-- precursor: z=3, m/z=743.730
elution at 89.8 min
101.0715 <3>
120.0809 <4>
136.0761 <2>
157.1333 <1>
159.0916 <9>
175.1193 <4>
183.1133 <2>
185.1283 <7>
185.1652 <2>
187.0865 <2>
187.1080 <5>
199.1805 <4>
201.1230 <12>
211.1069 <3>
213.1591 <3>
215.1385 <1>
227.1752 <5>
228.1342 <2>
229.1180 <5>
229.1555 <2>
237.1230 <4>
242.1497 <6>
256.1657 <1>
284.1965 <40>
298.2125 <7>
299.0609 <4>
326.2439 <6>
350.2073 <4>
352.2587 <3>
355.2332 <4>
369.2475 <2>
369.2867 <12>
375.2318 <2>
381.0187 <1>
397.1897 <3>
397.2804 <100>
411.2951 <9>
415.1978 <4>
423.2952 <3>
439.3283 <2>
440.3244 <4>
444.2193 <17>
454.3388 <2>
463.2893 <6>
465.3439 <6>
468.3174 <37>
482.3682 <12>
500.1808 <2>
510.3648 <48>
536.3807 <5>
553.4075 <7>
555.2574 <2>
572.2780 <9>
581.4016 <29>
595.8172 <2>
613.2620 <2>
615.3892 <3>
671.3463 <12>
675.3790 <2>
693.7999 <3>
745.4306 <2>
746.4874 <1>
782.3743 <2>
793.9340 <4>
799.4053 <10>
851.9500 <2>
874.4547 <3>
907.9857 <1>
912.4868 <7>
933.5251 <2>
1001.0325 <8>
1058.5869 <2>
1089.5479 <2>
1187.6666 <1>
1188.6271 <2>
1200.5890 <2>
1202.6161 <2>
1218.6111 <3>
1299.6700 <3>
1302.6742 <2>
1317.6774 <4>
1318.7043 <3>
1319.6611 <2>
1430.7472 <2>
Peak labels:
ion	m/z
Q immonium	101.07
W immonium	159.09
y1	175.12
a2	201.12
b2-H2O	211.11
b2	229.12
internal LVL	326.24
b3-H2O	397.19
b3	415.20
y4	444.22
y5-NH3	555.26
y5	572.28
y6	671.35
internal PLHDLV	675.38
y7-NH3	782.37
y14²⁺	793.93
y7	799.41
y16²⁺	907.99
y8	912.49
y17²⁺	1001.03
b10-H2O	1200.59
b10	1218.61
b11-H2O	1299.67
b11	1317.68
First choice: EVWLDPLHDLVLQVQPGDR 99%
Mods: none
Intensity explained: 24%
Bonds covered: 10 of 18
Species: Homo sapiens

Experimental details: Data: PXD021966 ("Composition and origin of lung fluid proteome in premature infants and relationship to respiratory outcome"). Sample origin: Homo sapiens. Recorded for this sample: material: tracheal aspirate; clinical group: intubated premature infant with lung injury. Protease used: trypsin. Acquired on Q Exactive with HCD.